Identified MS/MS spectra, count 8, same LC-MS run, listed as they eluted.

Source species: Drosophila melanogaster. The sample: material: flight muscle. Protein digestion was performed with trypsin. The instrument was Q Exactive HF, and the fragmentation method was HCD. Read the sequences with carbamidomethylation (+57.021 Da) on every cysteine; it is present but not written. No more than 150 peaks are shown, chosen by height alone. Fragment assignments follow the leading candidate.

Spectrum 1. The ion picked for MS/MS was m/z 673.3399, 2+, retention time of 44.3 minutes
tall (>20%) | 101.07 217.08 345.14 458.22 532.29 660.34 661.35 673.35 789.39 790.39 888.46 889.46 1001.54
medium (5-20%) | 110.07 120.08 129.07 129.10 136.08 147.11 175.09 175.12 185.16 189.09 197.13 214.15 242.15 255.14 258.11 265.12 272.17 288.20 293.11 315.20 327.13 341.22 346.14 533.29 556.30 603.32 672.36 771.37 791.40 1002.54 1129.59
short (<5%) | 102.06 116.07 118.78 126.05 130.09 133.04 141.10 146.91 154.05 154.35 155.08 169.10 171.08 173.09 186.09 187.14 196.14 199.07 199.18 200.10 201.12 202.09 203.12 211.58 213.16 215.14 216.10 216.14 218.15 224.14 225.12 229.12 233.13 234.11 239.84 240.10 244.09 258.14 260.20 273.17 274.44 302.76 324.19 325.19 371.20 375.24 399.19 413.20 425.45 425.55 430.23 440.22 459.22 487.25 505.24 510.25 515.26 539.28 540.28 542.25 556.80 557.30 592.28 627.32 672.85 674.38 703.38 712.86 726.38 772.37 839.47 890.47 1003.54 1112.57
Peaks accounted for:
175.12,y1
272.17,y2
532.29,y4
603.32,y5
660.34,y6
789.39,y7
888.46,y8
1001.54,y9
1129.59,y10
217.08,b2
345.14,b3
458.22,b4
255.14,y2-NH3
515.26,y4-NH3
771.37,y7-H2O
1112.57,y10-NH3
556.30,y10-H2O^2
199.07,b2-H2O
327.13,b3-H2O
440.22,b4-H2O
539.28,b5-H2O
189.09,a2
430.23,a4
129.07,GA internal
141.10,AP-CO internal
169.10,AP internal
185.16,LV-CO internal
201.12,VE-CO internal
213.16,LV internal
214.15,QL-CO internal
229.12,VE internal
240.10,EQ-H2O internal
242.15,QL internal
258.11,EQ internal
341.22,QLV internal
101.07,Q immonium
102.06,E immonium
136.08,Y immonium
273.17,y2 M+1
346.14,b3 M+1
459.22,b4 M+1
533.29,y4 M+1
556.80,y10-H2O^2 M+1
557.30,y10-H2O^2 M+2
661.35,y6 M+1
772.37,y7-H2O M+1
790.39,y7 M+1
791.40,y7 M+2
889.46,y8 M+1
890.47,y8 M+2
1002.54,y9 M+1
1003.54,y9 M+2
Possible identities:
#1 SEQLVEGAPYPR [0.99]

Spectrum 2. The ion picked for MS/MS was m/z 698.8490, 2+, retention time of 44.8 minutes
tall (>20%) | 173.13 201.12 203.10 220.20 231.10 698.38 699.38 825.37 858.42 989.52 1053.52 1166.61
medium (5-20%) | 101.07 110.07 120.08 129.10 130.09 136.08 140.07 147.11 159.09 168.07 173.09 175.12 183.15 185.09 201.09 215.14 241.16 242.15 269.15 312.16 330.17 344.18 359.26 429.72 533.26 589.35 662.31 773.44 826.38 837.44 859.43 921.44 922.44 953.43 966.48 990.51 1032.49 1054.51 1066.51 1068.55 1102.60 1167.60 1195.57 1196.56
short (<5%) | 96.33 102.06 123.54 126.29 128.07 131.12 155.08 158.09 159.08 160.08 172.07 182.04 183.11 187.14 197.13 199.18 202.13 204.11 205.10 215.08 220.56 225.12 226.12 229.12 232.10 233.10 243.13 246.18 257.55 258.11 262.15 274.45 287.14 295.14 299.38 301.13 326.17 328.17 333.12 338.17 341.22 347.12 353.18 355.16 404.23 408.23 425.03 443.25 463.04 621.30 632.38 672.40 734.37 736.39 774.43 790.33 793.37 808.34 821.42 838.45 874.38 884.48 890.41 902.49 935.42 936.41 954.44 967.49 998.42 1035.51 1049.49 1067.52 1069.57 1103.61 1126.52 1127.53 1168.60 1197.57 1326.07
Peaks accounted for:
147.11,y1
246.18,y2
359.26,y3
589.35,y5
736.39,y6
837.44,y7
966.48,y8
1053.52,y9
1166.61,y10
231.10,b2
344.18,b3
808.34,b7
129.10,y1-H2O
130.09,y1-NH3
773.44,y7-CH4SO
902.49,y8-CH4SO
989.52,y9-CH4SO
1035.51,y9-H2O
1102.60,y10-CH4SO
326.17,b3-H2O
790.33,b7-H2O
203.10,a2
102.06,E immonium
204.11,a2 M+1
232.10,b2 M+1
838.45,y7 M+1
967.49,y8 M+1
1103.61,y10-CH4SO M+1
Possible identities:
#1 TELSETM[Oxidation]TELVK [0.99]
Another precursor seems to contribute: TVELQYEEAASR (2+), giving y1 175.12, b2 201.12, b3 330.17, y6 662.31, b6 734.37, y7 825.37

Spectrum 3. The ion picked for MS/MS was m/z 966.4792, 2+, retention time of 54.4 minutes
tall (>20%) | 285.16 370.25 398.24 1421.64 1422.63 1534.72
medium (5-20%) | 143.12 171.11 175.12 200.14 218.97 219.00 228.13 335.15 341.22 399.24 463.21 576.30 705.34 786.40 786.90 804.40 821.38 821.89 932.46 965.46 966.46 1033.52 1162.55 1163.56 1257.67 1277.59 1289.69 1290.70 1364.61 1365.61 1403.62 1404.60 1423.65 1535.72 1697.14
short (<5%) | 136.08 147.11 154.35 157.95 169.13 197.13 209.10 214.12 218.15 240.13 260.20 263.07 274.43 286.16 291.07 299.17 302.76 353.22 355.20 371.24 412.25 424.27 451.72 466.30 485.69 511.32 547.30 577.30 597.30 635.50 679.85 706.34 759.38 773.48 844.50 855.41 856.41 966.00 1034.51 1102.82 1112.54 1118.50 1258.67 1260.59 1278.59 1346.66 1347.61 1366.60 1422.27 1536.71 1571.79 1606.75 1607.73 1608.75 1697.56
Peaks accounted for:
175.12,y1
335.15,y2
463.21,y3
576.30,y4
705.34,y5
804.40,y6
932.46,y7
1033.52,y8
1162.55,y9
1277.59,y10
1364.61,y11
1421.64,y12
1534.72,y13
171.11,b2
285.16,b3
398.24,b4
511.32,b5
786.40,y6-H2O
1403.62,y12-H2O
1404.60,y12-NH3
143.12,a2
370.25,a4
200.14,NL-CO internal
214.12,VN internal
228.13,NL internal
341.22,NLI internal
286.16,b3 M+1
399.24,b4 M+1
577.30,y4 M+1
706.34,y5 M+1
1034.51,y8 M+1
1163.56,y9 M+1
1278.59,y10 M+1
1365.61,y11 M+1
1422.63,y12 M+1
1423.65,y12 M+2
1535.72,y13 M+1
Possible identities:
#1 AVNLIGSDETQVELQCR [0.99]

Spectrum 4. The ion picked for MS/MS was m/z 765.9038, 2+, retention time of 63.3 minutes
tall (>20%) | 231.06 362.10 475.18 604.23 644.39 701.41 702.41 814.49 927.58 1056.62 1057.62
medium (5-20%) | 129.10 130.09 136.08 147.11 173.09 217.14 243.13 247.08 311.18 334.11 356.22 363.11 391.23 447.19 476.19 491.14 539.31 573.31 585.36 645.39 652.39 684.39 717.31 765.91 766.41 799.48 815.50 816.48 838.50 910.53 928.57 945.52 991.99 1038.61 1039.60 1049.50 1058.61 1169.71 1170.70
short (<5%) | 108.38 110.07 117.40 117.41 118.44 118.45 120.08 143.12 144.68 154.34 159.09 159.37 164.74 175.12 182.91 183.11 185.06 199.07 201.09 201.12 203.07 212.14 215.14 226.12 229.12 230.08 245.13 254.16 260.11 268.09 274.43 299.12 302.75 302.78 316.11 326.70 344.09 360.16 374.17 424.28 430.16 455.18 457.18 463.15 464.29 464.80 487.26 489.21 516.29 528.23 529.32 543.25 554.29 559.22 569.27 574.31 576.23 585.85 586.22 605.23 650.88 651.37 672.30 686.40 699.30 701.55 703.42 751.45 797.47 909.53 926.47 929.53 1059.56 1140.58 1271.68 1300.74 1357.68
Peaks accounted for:
147.11,y1
391.23,y3
644.39,y5
701.41,y6
814.49,y7
927.58,y8
464.29,y8^2
1056.62,y9
1169.71,y10
585.36,y10^2
1300.74,y11
650.88,y11^2
231.06,b2
362.10,b3
475.18,b4
604.23,b5
717.31,b6
1140.58,b10
129.10,y1-H2O
130.09,y1-NH3
529.32,y4-H2O
684.39,y6-NH3
797.47,y7-NH3
1038.61,y9-H2O
344.09,b3-H2O
457.18,b4-H2O
586.22,b5-H2O
699.30,b6-H2O
203.07,a2
334.11,a3
447.19,a4
576.23,a5
765.91,precursor^2
215.14,IE-CO internal
217.14,MI-CO internal
243.13,IE internal
245.13,MI internal
247.08,DM internal
254.16,PR internal
311.18,GPR internal
356.22,IEL internal
360.16,DMI internal
374.17,MIE internal
487.26,MIEL internal
120.08,F immonium
363.11,b3 M+1
464.80,y8^2 M+1
476.19,b4 M+1
585.85,y10^2 M+1
605.23,b5 M+1
645.39,y5 M+1
651.37,y11^2 M+1
702.41,y6 M+1
703.42,y6 M+2
766.41,precursor^2 M+1
815.50,y7 M+1
1057.62,y9 M+1
Possible identities:
#1 DDMIELLGPRPFK [0.99]

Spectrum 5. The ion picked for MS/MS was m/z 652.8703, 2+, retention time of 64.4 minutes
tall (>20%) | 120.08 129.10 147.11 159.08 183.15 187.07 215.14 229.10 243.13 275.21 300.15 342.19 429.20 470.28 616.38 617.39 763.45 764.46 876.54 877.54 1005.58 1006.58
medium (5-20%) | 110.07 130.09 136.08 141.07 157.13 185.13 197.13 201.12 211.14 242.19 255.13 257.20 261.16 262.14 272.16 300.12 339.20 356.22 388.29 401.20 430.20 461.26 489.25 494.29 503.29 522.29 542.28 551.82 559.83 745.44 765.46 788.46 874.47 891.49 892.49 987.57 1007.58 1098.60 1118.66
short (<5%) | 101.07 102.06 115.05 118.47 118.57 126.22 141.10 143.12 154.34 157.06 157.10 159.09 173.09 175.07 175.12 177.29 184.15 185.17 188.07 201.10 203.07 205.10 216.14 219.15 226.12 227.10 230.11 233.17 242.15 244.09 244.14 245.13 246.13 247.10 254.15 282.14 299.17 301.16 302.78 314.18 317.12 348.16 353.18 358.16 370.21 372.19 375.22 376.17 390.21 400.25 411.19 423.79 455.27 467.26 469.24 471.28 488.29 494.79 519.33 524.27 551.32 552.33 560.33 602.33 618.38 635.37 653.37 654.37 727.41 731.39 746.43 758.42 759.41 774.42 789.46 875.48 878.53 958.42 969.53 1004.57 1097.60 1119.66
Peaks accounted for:
147.11,y1
275.21,y2
388.29,y3
519.33,y4
616.38,y5
763.45,y6
876.54,y7
1005.58,y8
503.29,y8^2
1118.66,y9
559.83,y9^2
187.07,b2
300.15,b3
429.20,b4
542.28,b5
129.10,y1-H2O
130.09,y1-NH3
257.20,y2-H2O
746.43,y6-NH3
987.57,y8-H2O
494.29,y8-H2O^2
551.32,y9-NH3^2
282.14,b3-H2O
411.19,b4-H2O
524.27,b5-H2O
159.08,a2
272.16,a3
401.20,a4
157.13,AL-CO internal
185.13,AL internal
201.10,PM-CO internal
215.14,LE-CO internal
229.10,PM internal
233.17,LF-CO internal
242.19,LK internal
243.13,LE internal
245.13,FP internal
261.16,LF internal
342.19,PML internal
356.22,LEL internal
470.28,PMLK internal
489.25,LFPM internal
102.06,E immonium
120.08,F immonium
188.07,b2 M+1
216.14,LE-CO internal M+1
244.14,LE internal M+1
301.16,b3 M+1
430.20,b4 M+1
471.28,PMLK internal M+1
494.79,y8-H2O^2 M+1
560.33,y9^2 M+1
617.39,y5 M+1
764.46,y6 M+1
765.46,y6 M+2
877.54,y7 M+1
1006.58,y8 M+1
1007.58,y8 M+2
1119.66,y9 M+1
Possible identities:
#1 DALELFPMLKK [0.99]

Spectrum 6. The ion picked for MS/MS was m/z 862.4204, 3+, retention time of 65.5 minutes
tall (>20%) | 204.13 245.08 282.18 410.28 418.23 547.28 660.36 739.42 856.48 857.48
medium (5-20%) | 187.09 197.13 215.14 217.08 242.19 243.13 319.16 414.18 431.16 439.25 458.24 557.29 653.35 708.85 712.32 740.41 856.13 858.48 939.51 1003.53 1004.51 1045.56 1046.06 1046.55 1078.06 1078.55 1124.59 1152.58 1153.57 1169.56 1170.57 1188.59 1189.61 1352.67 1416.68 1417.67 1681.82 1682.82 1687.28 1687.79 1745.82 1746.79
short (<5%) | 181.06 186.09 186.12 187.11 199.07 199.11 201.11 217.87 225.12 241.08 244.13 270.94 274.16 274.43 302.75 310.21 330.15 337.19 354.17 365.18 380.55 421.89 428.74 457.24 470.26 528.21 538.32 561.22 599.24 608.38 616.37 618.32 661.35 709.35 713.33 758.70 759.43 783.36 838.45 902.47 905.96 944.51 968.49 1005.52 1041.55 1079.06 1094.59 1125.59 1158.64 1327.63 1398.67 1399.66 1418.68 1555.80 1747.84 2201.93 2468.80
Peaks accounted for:
204.13,y2
319.16,y3
418.23,y4
547.28,y5
660.36,y6
759.43,y7
856.48,y8
428.74,y8^2
1003.53,y9
1188.59,y11
1416.68,y13
708.85,y13^2
1745.82,y16
1078.06,y20^2
245.08,b2
431.16,b3
528.21,b4
599.24,b5
712.32,b6
1169.56,b10
186.12,y2-H2O
187.11,y2-NH3
201.11,y4-NH3^2
838.45,y8-H2O
557.29,y10-H2O^2
1124.59,y11-CH4SO
1170.57,y11-H2O
1398.67,y13-H2O
1681.82,y16-CH4SO
783.36,b14-NH3^2
217.08,a2
186.09,GQ internal
197.13,PV internal
199.11,PT internal
215.14,LE-CO internal
225.12,LE-H2O internal
242.19,LK internal
243.13,LE internal
282.18,PAL internal
310.21,PVL internal
330.15,PTM internal
410.28,PALK internal
414.18,PMGQ internal
439.25,PVLE internal
458.24,KPTM internal
538.32,PVLEV internal
561.22,PMGQM[Oxidation] internal
608.38,PALKPT internal
653.35,PVLEVD internal
709.35,y13^2 M+1
713.33,b6 M+1
857.48,y8 M+1
1078.55,y20^2 M+1
1079.06,y20^2 M+2
1125.59,y11-CH4SO M+1
1417.67,y13 M+1
1418.68,y13 M+2
1682.82,y16-CH4SO M+1
Possible identities:
#1 DEWPALKPTMPMGQM[Oxidation]PVLEVDGK [0.99]

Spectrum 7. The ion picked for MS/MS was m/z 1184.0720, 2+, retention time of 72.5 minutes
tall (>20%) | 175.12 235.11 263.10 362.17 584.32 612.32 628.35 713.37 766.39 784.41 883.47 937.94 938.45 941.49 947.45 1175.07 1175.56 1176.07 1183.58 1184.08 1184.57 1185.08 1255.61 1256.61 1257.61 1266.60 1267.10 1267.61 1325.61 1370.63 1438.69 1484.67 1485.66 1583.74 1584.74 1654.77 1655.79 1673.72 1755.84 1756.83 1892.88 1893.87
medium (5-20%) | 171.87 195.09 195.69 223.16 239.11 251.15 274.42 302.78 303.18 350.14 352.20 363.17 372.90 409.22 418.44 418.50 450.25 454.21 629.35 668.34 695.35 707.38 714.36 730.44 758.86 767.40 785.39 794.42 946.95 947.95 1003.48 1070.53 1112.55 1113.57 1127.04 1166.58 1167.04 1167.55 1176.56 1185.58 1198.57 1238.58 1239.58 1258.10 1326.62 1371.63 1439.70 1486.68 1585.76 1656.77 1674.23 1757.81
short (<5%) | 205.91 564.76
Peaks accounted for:
175.12,y1
303.18,y2
450.25,y3
707.38,y6
794.42,y7
941.49,y8
1070.53,y9
1198.57,y10
1255.61,y11
1370.63,y12
1484.67,y13
1583.74,y14
1654.77,y15
1755.84,y16
1892.88,y17
946.95,y17^2
1003.48,y18^2
263.10,b2
362.17,b3
612.32,b5
713.37,b6
784.41,b7
883.47,b8
1112.55,b10
1238.58,y11-NH3
937.94,y17-H2O^2
695.35,b6-H2O
766.39,b7-H2O
235.11,a2
584.32,a5
1175.07,precursor-H2O^2
1175.56,precursor-NH3^2
1184.08,precursor^2
223.16,LH-CO internal
239.11,HT internal
251.15,LH internal
352.20,LHT internal
409.22,HTAV internal
363.17,b3 M+1
767.40,b7-H2O M+1
938.45,y17-H2O^2 M+1
947.45,y17^2 M+1
947.95,y17^2 M+2
1176.07,precursor-NH3^2 M+1
1176.56,precursor-NH3^2 M+2
1184.57,precursor^2 M+1
1185.08,precursor^2 M+2
1185.58,precursor^2 M+3
1239.58,y11-NH3 M+1
1256.61,y11 M+1
1257.61,y11 M+2
1371.63,y12 M+1
1584.74,y14 M+1
1585.76,y14 M+2
1655.79,y15 M+1
Possible identities:
#1 DFVLHTAVNDGQEFSGSIFQR [0.99]

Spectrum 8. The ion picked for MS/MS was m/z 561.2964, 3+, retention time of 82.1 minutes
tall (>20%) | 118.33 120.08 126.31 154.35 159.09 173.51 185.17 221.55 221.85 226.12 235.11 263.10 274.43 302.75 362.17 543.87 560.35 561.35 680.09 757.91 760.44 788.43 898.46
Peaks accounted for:
760.44,y6
263.10,b2
362.17,b3
235.11,a2
120.08,F immonium
159.09,W immonium
Possible identities:
#1 DFVFWNIPQIQFK [0.90]